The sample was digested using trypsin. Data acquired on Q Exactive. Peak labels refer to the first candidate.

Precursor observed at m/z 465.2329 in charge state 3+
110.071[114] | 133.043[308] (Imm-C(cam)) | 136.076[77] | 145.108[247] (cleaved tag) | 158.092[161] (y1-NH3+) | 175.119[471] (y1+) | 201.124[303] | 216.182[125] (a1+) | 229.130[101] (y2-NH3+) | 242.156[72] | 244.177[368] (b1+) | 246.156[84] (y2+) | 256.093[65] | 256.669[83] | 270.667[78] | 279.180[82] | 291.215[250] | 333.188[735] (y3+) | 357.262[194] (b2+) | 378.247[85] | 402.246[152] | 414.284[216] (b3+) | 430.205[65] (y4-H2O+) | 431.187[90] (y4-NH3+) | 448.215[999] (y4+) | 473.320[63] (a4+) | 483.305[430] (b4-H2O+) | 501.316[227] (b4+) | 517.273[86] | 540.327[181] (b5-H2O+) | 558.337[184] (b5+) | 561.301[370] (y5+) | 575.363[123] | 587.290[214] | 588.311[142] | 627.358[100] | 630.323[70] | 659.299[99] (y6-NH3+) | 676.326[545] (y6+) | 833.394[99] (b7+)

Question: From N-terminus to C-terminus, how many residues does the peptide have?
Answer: The peptide is 12 residues long.

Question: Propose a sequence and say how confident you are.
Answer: [iTRAQ4plex]-VIGSGC[Carbamidomethyl]N[Deamidated]LDSAR
Estimated confidence: 99%